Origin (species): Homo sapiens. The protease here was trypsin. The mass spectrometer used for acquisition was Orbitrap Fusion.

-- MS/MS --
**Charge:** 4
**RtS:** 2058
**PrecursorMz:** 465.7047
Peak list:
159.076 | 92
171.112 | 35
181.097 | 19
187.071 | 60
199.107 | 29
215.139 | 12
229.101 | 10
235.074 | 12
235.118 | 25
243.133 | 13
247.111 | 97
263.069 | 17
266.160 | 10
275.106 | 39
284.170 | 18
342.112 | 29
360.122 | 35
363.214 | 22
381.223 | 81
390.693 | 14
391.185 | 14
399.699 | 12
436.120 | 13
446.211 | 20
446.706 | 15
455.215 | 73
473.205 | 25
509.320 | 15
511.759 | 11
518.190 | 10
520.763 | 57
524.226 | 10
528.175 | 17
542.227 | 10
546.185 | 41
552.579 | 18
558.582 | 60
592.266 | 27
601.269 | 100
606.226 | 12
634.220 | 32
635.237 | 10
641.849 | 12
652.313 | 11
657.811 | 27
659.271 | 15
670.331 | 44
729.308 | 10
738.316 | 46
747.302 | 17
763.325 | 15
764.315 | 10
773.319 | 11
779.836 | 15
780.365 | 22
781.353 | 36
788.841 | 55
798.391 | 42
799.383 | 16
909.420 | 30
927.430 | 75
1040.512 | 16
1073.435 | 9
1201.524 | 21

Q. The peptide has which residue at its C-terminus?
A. Lysine [K].

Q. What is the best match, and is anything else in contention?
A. GEPTC(cm)LC(cm)IEQC(cm)KPHK - 99%

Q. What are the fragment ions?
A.
601.269: y_9^2
247.111: int(C(cm)L-28)
159.076: a_2
381.223: y_3
927.430: y_7
455.215: y_7-18^2
558.582: y_13^3
187.071: b_2
520.763: y_8^2
788.841: y_12^2
738.316: y_11^2
670.331: y_5
798.391: y_6
546.185: b_5
275.106: int(C(cm)L)
360.122: int(PTC(cm))
171.112: int(PT-28)
634.220: int(PTC(cm)LC(cm))
909.420: y_7-18
342.112: int(PTC(cm)-18)
199.107: int(PT)
657.811: y_10^2
592.266: y_9-18^2
235.118: int(PH)
473.205: int(PTC(cm)L)
363.214: y_3-18
1201.524: y_9
181.097: int(PT-18)
284.170: y_2
263.069: int(TC(cm))
747.302: int(PTC(cm)LC(cm)I)
528.175: b_5-18
1040.512: y_8
509.320: y_4
779.836: y_12-18^2
659.271: b_6
391.185: y_6-17^2
436.120: int(C(cm)LC(cm))
243.133: int(IE)
235.074: int(TC(cm)-28)
215.139: int(IE-28)
399.699: y_6^2
511.759: y_8-18^2
729.308: y_11-18^2
518.190: a_5
524.226: int(C(cm)KPH)
266.160: y_2-18

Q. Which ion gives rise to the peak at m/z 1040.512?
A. m/z 1040.512 is assigned as y_8, that is, the last 8 residues (IEQCKPHK), charge 1+.

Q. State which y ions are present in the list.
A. y2, y3, y4, y5, y6, y7, y8, y9, y10, y11, y12 and y13.